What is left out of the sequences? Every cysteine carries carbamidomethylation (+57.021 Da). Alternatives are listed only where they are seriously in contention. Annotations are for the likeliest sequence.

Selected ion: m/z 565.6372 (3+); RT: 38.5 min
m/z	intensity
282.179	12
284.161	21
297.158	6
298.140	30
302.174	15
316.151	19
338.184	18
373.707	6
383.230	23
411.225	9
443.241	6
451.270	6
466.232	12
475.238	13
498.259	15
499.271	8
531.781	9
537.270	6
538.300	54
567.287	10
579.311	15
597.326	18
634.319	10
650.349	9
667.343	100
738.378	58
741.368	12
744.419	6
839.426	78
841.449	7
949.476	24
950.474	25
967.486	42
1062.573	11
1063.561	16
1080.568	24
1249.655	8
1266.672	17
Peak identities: 338.184 is y2 +YR; 451.270 is y3 +L; 538.300 is y4 +S; 667.343 is y5 +E; 738.378 is y6 +A; 839.426 is y7 +T; 967.486 is y8 +Q; 1080.568 is y9 +L; 1266.672 is y11 +SV; 316.151 is b3 +DVT; 949.476 is y8-H2O; 475.238 is y8-H2O++; 531.781 is y9-H2O++; 1249.655 is y11-NH3; 298.140 is b3-H2O; 411.225 is b4-H2O; 498.259 is b5-H2O; 597.326 is b6-H2O; 284.161 is TLS-H2O internal; 302.174 is TLS internal; 950.474 is y8-H2O 13C
Candidate: DVTLSVLQTAESLYR
Estimated confidence: high, 99%
Calculated mass: 1693.8887 Da; Matched intensity: 77%; From protein: adenosine deaminase (add, Q1DC52); Position in protein: 67-81; Organism: Myxococcus xanthus; Termini: one end was not made by the enzyme

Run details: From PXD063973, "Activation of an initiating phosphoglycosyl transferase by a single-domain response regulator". The sample analysed here came from Myxococcus xanthus DK 1622. Conditions of this sample: strain: DK1622 background; material: cells. Digestion was done with trypsin. The instrument was Orbitrap Exploris 480, and the fragmentation method was HCD.